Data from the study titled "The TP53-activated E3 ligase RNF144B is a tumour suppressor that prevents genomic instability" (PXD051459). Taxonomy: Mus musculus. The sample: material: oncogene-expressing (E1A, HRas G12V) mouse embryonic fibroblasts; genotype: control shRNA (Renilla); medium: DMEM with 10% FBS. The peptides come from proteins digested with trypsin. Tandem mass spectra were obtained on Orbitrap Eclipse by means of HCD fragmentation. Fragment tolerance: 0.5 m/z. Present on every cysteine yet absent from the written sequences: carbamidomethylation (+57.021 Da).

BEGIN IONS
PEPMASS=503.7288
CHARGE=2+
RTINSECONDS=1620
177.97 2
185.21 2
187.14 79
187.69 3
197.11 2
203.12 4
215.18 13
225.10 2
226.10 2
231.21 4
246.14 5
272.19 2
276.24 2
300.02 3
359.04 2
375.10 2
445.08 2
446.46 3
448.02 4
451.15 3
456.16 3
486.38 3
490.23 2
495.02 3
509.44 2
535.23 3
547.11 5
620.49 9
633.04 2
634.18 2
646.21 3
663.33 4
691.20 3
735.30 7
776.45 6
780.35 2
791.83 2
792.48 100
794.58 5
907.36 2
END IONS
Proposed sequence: DVGDDCVVK
Conf.: secure
Theoretical neutral mass: 1005.4437 Da; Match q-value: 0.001; Organism: Mus musculus; Precursor neutral mass: 1005.443 Da
Fragment assignments: y7 (792.48), a2 (187.14), b2 (215.18), y5 (620.49), y6 (735.30), y2 (246.14), y8 2+ (446.46), p-H2O 2+ (495.02)